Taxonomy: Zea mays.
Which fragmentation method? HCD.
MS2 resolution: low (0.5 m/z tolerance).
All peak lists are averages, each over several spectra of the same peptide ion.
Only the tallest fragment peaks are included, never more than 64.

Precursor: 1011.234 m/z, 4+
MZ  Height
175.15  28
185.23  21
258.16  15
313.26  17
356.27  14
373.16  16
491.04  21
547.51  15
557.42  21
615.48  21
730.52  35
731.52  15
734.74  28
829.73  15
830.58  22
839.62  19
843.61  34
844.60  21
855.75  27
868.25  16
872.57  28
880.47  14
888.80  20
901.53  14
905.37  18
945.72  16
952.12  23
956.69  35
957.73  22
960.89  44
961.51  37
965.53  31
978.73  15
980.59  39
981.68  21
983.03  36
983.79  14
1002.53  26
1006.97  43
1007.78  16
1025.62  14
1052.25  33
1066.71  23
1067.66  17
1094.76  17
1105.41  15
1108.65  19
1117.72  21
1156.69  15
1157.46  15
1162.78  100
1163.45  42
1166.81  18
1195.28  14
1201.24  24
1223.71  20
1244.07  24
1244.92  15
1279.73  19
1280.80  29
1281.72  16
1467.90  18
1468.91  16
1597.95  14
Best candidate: LAQEDPSFHFSRDEETNQ[Deamidated]TVIEGMGELHLDIIVDR
ID confidence: low
Alternative assignments: LAQEDPSFHFSRDEETN[Deamidated]QTVIEGMGELHLDIIVDR [low]
Fragment matches, assuming the first: y1 (175.15); b2 (185.23); b3 (313.26); y8^2+ (491.04); y9^2+ (547.51); b5 (557.42); y5 (615.48); y6 (730.52); y6 iso1 (731.52); y13^2+ (734.74); b14^2+ (830.58); y7 (843.61); y7 iso1 (844.60); y15^2+ (855.75); y16^2+ (905.37); b16^2+ (945.72); y8 (980.59); y8 iso1 (981.68); b17^2+ (1002.53); precursor-H2O^4+ (1006.97); b9 (1025.62); y27^3+ (1052.25); b19-H2O^2+ (1108.65); b19^2+ (1117.72); y30^3+ (1162.78); y31^3+ (1201.24); b21^2+ (1223.71); y32^3+ (1244.07); y11 (1279.73); y13 (1467.90); y13 iso1 (1468.91)